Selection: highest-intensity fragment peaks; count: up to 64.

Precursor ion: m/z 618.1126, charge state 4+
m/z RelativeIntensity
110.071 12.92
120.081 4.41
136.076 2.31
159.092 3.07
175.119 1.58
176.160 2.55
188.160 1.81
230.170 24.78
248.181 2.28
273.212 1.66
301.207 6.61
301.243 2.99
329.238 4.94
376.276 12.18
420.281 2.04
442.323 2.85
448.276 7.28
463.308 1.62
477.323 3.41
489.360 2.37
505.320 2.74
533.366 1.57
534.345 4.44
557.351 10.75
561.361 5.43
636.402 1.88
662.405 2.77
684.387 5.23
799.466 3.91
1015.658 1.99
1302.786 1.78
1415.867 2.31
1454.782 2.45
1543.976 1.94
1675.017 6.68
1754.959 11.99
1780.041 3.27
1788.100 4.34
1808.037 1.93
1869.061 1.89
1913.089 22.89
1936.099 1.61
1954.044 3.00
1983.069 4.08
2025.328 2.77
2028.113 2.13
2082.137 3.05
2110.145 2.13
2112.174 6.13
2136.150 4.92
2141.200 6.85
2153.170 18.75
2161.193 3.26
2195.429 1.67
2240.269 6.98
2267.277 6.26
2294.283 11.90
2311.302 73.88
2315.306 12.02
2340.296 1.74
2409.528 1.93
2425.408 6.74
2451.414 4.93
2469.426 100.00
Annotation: y1+ = 376.28, y2+ = 477.32, y3+ = 534.35, y4+ = 662.41, y10+ = 1454.78, y12+ = 1913.09, y13+ = 2028.11, y14+ = 2141.20, b1+ = 329.24, b2+ = 442.32, b3+ = 557.35, b5+ = 1015.66, b7+ = 1302.79, b8+ = 1415.87, b11+ = 1808.04, b12+ = 1936.10, a1+ = 301.24, a11+ = 1780.04, precursor+ = 2469.43, imm. W = 159.09, intact tag = 230.17
Peptide matches: {"[TMT6plex]-VLDTK[TMT6plex]WTLLQEQGTK[TMT6plex] and a sodium ion in place of a proton (+21.982 Da), position not fixed by the fragments": "good, 90%"}

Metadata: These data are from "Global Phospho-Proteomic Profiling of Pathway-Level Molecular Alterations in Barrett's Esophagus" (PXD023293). Source species: Homo sapiens. Protein cleavage by trypsin. Data acquired on Q Exactive HF-X. Fragment m/z values are singly charged equivalents where a charge could be assigned, and as recorded otherwise.